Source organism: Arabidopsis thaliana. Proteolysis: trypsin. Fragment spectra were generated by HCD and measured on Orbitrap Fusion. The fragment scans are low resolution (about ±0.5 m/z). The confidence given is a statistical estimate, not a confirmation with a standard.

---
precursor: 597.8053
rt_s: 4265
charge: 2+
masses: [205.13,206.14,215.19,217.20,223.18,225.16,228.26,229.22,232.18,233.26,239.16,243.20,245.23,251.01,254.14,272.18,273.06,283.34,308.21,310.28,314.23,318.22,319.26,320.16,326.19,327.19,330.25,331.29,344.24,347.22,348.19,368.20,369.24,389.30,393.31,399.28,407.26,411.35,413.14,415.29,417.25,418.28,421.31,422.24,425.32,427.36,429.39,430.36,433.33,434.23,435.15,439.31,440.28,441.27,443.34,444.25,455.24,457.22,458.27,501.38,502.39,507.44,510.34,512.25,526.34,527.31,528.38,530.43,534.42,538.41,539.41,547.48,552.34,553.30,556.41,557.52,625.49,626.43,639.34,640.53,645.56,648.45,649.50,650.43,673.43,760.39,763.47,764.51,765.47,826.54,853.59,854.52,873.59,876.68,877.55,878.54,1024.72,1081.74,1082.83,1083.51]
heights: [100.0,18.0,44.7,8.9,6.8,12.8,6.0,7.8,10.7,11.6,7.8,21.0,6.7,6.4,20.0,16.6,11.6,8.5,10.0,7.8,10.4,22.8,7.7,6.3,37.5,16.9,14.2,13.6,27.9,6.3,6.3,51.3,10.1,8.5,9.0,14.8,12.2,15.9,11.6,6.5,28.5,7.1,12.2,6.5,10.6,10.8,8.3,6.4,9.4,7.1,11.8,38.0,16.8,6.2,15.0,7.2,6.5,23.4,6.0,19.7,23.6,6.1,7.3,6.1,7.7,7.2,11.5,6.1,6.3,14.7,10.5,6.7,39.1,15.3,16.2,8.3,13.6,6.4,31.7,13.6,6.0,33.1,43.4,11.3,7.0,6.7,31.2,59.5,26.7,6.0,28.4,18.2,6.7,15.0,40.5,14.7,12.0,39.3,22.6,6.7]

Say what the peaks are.
y1+ 205.13 | a2+ 215.19 | b2-H2O+ 225.16 | b2+ 243.20 | b3-H2O+ 326.19 | b3+ 344.24 | y2+ 368.20 | y2+ 13C 369.24 | a4+ 429.39 | b4-H2O+ 439.31 | y3+ 455.24 | b4+ 457.22 | b4+ 13C 458.27 | a5+ 528.38 | b5-H2O+ 538.41 | y4+ 552.34 | y4+ 13C 553.30 | b5+ 556.41 | b6-H2O+ 625.49 | b6-H2O+ 13C 626.43 | y5+ 639.34 | y5+ 13C 640.53

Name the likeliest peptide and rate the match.
ELTLVSPSYW (very high, 99%)